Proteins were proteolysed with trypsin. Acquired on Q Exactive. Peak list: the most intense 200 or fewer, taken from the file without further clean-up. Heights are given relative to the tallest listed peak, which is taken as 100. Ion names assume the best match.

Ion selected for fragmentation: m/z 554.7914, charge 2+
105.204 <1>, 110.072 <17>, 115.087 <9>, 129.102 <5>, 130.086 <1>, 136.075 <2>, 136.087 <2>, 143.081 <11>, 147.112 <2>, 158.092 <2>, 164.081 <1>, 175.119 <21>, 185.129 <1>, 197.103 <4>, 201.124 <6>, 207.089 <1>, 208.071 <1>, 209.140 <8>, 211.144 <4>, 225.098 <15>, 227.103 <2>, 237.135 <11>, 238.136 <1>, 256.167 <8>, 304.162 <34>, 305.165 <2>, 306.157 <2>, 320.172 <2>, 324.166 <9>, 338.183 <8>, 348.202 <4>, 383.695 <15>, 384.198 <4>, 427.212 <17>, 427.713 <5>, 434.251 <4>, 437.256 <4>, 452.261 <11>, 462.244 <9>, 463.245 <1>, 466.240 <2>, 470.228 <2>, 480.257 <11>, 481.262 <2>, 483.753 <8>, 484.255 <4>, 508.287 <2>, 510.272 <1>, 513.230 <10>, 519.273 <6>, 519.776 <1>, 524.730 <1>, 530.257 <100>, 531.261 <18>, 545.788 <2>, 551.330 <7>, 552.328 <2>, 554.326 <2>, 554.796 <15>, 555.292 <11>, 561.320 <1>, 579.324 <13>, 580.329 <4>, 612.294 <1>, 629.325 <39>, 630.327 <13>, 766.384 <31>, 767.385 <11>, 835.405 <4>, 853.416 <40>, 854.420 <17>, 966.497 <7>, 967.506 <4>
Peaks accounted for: immonium H at 110.072; a2 at 115.087; b2 at 143.081; y1-NH3 at 158.092; y1 at 175.119; AL internal at 185.129; SH-CO internal at 197.103; LS internal at 201.124; SH-H2O internal at 207.089; HV-CO internal at 209.140; SH internal at 225.098; PE internal at 227.103; HV internal at 237.135; HV internal 13C at 238.136; b3 at 256.167; y2 at 304.162; y2 13C at 305.165; y5-H2O 2+ at 306.157; LSH-H2O internal at 320.172; SHV internal at 324.166; LSH internal at 338.183; y6 2+ at 383.695; y6 2+ 13C at 384.198; y7 2+ at 427.212; y7 2+ 13C at 427.713; a5 at 452.261; b5-H2O at 462.244; b5-H2O 13C at 463.245; b5 at 480.257; b5 13C at 481.262; y8 2+ at 483.753; y8 2+ 13C at 484.255; y9-H2O 2+ at 510.272; y4-NH3 at 513.230; y9 2+ at 519.273; y9 2+ 13C at 519.776; y4 at 530.257; y4 13C at 531.261; precursor-H2O 2+ at 545.788; a6 at 551.330; b6-H2O at 561.320; b6 at 579.324; b6 13C at 580.329; y5-NH3 at 612.294; y5 at 629.325; y5 13C at 630.327; y6 at 766.384; y6 13C at 767.385; y7-H2O at 835.405; y7 at 853.416; y7 13C at 854.420; y8 at 966.497; y8 13C at 967.506
Leading candidate: AALSHVPEER
Confidence: very high, 99%
Modifications: none; Chemical formula: C47H77N15O16; Theoretical neutral mass: 1107.5673 Da; Precursor mass error: +0.9 ppm; Matched intensity: 90%; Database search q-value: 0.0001; Residues the ladder does not order: P7-E8